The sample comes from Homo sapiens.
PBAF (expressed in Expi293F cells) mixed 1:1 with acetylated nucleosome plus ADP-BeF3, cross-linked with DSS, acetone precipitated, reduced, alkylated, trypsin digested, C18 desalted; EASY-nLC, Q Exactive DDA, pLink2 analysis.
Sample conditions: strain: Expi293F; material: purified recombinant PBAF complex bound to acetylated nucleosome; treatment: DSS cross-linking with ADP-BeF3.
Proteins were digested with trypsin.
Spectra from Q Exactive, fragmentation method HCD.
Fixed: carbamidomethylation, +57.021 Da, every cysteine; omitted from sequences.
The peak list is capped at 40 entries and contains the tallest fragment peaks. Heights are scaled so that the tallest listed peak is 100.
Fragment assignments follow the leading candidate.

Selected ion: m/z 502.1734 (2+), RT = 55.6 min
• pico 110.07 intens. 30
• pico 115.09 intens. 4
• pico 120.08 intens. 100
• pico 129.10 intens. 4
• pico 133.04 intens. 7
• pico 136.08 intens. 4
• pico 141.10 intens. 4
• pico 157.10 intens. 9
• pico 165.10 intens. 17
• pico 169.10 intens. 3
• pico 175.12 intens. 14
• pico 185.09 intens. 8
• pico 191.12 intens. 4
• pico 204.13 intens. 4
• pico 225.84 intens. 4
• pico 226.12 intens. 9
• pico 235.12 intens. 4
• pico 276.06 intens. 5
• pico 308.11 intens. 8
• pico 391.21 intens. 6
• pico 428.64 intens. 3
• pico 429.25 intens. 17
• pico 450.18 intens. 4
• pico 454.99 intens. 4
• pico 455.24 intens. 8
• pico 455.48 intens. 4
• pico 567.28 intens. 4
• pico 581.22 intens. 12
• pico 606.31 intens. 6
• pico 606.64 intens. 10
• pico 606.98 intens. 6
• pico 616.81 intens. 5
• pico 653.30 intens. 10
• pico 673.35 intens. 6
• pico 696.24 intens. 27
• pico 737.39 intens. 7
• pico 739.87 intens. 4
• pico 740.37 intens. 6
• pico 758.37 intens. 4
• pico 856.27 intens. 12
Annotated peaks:
mz,ion
175.12,y(1)
450.18,y(3)
581.22,y(4)
696.24,y(5)
856.27,y(6)
428.64,y(6) 2+
308.11,b(2)
276.06,int(CD)
120.08,immonium F
133.04,immonium C(cam)
Interpretation: FCDMCDR [0.98]
Modifications: only the fixed ones; Calculated mass: 1002.3358 Da; Precursor mass error: -3.5 ppm; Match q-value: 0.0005; From protein: PHD finger protein 10 (PHF10, Q8WUB8); Species: Homo sapiens; Measured neutral mass: 1002.332 Da; Specificity: one end was not made by the enzyme